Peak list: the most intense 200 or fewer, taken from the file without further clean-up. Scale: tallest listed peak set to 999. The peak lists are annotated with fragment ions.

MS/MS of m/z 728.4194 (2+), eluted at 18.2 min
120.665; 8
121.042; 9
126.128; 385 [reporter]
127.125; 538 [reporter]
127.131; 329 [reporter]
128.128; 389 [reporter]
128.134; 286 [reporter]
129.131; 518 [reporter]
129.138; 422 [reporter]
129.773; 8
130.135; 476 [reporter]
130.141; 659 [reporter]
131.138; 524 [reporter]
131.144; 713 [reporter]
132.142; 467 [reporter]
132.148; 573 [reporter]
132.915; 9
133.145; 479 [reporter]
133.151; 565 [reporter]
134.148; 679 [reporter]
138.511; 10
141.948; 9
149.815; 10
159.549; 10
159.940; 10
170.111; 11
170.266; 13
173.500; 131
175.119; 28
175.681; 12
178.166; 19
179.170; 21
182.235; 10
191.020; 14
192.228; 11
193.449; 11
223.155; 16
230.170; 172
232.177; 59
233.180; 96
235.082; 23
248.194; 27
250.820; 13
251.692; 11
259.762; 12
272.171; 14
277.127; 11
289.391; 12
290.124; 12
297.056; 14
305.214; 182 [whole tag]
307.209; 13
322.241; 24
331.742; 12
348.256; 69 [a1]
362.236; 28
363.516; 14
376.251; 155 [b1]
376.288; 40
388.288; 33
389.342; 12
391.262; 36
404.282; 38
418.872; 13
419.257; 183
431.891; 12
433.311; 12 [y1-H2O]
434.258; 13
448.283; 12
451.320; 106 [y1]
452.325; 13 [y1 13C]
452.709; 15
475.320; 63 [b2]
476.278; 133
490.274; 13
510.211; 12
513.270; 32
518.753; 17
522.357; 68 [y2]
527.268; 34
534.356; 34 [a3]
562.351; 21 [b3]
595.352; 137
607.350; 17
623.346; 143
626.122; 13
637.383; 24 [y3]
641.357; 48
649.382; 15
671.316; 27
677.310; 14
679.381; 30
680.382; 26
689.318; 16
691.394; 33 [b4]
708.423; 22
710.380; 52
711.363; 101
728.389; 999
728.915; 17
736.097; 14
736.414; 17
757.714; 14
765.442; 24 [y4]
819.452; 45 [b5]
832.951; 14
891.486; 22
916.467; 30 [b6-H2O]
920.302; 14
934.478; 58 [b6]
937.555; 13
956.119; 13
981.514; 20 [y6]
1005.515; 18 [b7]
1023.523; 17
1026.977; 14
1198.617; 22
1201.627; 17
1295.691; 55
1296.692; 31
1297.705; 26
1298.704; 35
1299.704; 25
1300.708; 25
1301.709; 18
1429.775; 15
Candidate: [TMTpro]-AVSEQDAK[TMTpro] (99%)
Formula: C50[13C]14H108N12[15N]4O21; Theoretical neutral mass: 1454.8226 Da; Backbone bonds with an ion: 7 of 7; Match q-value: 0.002

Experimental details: The sample is from Rattus norvegicus. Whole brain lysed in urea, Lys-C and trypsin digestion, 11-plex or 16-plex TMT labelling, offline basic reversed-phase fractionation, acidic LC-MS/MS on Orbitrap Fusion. Conditions of this sample: material: whole brain. Cleavage enzyme: trypsin. Fragmentation by HCD; spectra measured on Orbitrap Fusion.